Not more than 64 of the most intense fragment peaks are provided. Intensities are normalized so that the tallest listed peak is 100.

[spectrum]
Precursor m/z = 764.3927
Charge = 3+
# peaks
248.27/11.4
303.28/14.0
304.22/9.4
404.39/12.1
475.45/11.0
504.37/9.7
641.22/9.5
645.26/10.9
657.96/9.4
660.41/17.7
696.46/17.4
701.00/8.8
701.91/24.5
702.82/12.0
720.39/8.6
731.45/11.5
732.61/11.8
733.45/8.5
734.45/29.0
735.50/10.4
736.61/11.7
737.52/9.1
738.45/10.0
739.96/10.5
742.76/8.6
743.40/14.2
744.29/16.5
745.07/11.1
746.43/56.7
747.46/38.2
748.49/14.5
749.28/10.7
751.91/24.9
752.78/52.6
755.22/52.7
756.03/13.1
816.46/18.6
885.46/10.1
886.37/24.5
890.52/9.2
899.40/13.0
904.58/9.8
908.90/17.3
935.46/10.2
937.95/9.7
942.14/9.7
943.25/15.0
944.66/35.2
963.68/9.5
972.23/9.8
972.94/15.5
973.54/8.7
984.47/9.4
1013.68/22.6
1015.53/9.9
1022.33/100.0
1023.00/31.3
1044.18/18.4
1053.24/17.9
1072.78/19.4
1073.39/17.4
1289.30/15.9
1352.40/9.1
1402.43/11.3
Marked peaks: y2 +TK 248.27; y4 +GV 404.39; y5 +A 475.45; y7 +NA 660.41; y20++ 1053.24; b5 504.37; b12++ 645.26; b13++ +I 701.91; b15++ +QT 816.46; b17++ +NA 908.90; b18++ +A 944.66; b19++ +G 972.94; b20++ +V 1022.33; b21++ +T 1073.39; y8-H2O 743.40; y8-NH3 744.29; y10-H2O 984.47; b7-H2O 696.46; b18-H2O++ 935.46; b20-H2O++ 1013.68
Best match: SVGM[Oxidation]LPLSEMVEIQTNAAGVTK
Confidence: 0.75
Next best: SVGMLPLSEM[Oxidation]VEIQTNAAGVTK (prob. 0.10)
Localization is not certain.
Neutral mass: 2290.156 Da

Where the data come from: The study covers Bathymodiolus thermophilus and Bathymodiolus azoricus. Sample details: material: gill tissue. Proteins were cut into peptides with trypsin. Low-resolution MS/MS; allow 0.5 m/z on fragment masses.